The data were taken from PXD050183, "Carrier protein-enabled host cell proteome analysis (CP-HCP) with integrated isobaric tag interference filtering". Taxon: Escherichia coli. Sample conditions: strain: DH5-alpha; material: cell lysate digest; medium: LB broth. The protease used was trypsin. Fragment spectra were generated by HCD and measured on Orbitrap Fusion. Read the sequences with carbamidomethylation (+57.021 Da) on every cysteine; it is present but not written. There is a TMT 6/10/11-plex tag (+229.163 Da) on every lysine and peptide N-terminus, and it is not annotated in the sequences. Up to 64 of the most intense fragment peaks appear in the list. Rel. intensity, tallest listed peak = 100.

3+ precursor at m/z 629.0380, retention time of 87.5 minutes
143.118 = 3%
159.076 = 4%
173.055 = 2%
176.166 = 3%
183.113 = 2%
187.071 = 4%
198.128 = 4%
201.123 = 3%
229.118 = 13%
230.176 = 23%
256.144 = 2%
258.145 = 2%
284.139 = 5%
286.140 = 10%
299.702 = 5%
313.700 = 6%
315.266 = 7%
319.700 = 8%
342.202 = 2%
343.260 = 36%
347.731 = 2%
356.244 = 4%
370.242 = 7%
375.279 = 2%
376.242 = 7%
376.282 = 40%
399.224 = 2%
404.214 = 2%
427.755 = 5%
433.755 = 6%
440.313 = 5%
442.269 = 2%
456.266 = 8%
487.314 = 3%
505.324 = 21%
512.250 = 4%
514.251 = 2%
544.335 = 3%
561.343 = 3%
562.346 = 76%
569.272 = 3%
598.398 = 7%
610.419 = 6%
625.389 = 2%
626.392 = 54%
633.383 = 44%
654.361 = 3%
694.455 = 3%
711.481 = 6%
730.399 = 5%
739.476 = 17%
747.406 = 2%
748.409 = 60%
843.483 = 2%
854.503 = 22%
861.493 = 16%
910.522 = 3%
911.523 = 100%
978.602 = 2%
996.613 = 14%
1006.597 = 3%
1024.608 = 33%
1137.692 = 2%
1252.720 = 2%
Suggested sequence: LPWIDGLLDAGEK
Probability correct: 99%
Mods: only the fixed ones
Molecular formula: C82[13C]8H143N17[15N]2O24
Monoisotopic mass: 1884.0762 Da
Mass error: +8.4 ppm
Intensity explained: 83%
Cleavages seen: 12 of 12
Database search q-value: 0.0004
Organism: Escherichia coli
Cleavage: one end was not made by the enzyme
Stretches of unproven order: none
What each peak is:
143.118 = 3% none
159.076 = 4% int DA-28
173.055 = 2% int DG
176.166 = 3% none
183.113 = 2% none
187.071 = 4% int DA
198.128 = 4% none
201.123 = 3% int ID-28
229.118 = 13% int ID
230.176 = 23% none
256.144 = 2% int PW-28
258.145 = 2% none
284.139 = 5% int PW
286.140 = 10% int IDG
299.702 = 5% none
313.700 = 6% none
315.266 = 7% a1
319.700 = 8% none
342.202 = 2% int LLD
343.260 = 36% b1
347.731 = 2% none
356.244 = 4% none
370.242 = 7% none
375.279 = 2% none
376.242 = 7% none
376.282 = 40% y1
399.224 = 2% int IDGL
404.214 = 2% none
427.755 = 5% none
433.755 = 6% none
440.313 = 5% b2
442.269 = 2% none
456.266 = 8% none
487.314 = 3% y2-18
505.324 = 21% y2
512.250 = 4% none
514.251 = 2% none
544.335 = 3% y3-18
561.343 = 3% none
562.346 = 76% y3
569.272 = 3% none
598.398 = 7% a3
610.419 = 6% none
625.389 = 2% none
626.392 = 54% b3
633.383 = 44% y4
654.361 = 3% none
694.455 = 3% none
711.481 = 6% a4
730.399 = 5% y5-18
739.476 = 17% b4
747.406 = 2% none
748.409 = 60% y5
843.483 = 2% y6-18
854.503 = 22% b5
861.493 = 16% y6
910.522 = 3% none
911.523 = 100% b6
978.602 = 2% none
996.613 = 14% a7
1006.597 = 3% b7-18
1024.608 = 33% b7
1137.692 = 2% b8
1252.720 = 2% b9